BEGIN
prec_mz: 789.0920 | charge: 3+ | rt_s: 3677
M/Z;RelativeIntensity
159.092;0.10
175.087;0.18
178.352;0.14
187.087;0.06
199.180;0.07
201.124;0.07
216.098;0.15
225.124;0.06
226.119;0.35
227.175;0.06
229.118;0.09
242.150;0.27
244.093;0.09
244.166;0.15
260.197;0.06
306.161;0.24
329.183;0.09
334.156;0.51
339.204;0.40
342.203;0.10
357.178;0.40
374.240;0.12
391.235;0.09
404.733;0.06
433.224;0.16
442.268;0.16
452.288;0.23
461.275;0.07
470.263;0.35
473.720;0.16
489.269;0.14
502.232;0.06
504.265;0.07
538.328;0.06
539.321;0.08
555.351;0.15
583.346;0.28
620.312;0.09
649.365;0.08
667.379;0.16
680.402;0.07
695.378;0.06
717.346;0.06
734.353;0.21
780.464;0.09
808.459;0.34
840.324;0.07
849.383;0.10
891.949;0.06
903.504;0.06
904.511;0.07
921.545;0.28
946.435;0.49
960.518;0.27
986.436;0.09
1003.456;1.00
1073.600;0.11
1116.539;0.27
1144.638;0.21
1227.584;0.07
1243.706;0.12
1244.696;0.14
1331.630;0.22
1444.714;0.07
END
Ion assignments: y2 at 260.20, y3 at 374.24, y4 at 489.27, y5 at 620.31, y6 at 734.35, y7 at 849.38, y8 at 946.44, y8++ at 473.72, y9 at 1003.46, y9++ at 502.23, y10 at 1116.54, y12 at 1331.63, y13 at 1444.71, b2 at 242.15, b3 at 357.18, b4 at 470.26, b5 at 583.35, b6 at 680.40, b7 at 808.46, b8 at 921.55, y9-NH3 at 986.44, b2-NH3 at 225.12, b8-NH3 at 904.51, a3 at 329.18, a4 at 442.27, a5 at 555.35, a7 at 780.46, int IL-CO at 199.18, int IS at 201.12, int SQ at 216.10, int PQ at 226.12, int IL at 227.18, int DI at 229.12, int QD at 244.09, int LPQ at 339.20, int DIL at 342.20, int ILPQ at 452.29, int PQIIS at 539.32, int PQIISQ at 667.38
Interpretation: LQDILPQIISQLGPDNMDNLK [very likely]
Molecular formula: C103H173N27O34S
Precursor mass error: +7.7 ppm
Precursor neutral mass: 2364.254 Da
Order not fixed by the main ion series: L1-Q2, S10-Q11, L20-K21
Further peaks fit a co-eluting peptide: FWVALGDGINLFPK [z=2] - y2 at 244.17, b2 at 334.16, y3 at 391.24, b3 at 433.22, b4 at 504.27, y9 at 960.52, y10 at 1073.60, y11 at 1144.64, y12 at 1243.71

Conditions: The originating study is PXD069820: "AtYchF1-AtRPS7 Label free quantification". This sample is of Arabidopsis thaliana origin. Sample details: material: whole seedlings; time: 11 days old. Proteolysis was carried out with trypsin. Fragment spectra were generated by HCD and measured on Orbitrap Fusion Lumos.